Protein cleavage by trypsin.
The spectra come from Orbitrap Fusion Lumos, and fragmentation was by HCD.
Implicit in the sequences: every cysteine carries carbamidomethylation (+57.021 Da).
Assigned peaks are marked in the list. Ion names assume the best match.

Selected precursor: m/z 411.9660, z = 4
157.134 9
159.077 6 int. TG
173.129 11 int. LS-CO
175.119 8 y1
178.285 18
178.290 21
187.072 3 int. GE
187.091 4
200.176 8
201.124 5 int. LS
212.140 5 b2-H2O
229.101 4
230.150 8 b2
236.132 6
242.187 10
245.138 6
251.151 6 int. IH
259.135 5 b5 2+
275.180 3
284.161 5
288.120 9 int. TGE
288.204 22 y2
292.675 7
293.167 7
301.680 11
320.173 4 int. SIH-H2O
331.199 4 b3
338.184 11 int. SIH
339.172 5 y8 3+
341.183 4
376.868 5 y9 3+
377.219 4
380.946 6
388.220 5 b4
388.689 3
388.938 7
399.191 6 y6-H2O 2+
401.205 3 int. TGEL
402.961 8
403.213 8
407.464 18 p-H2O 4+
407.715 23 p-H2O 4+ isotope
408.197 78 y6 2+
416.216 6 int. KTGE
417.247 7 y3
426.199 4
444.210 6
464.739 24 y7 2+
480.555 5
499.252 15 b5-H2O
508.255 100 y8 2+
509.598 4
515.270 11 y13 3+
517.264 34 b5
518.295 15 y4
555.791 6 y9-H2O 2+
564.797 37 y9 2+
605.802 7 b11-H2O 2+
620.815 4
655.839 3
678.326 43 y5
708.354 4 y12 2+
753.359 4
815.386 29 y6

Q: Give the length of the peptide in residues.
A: 14 residues.

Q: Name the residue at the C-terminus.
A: Arginine, R.

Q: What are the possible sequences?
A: TKTGELSIHCTELR
P(correct): 99%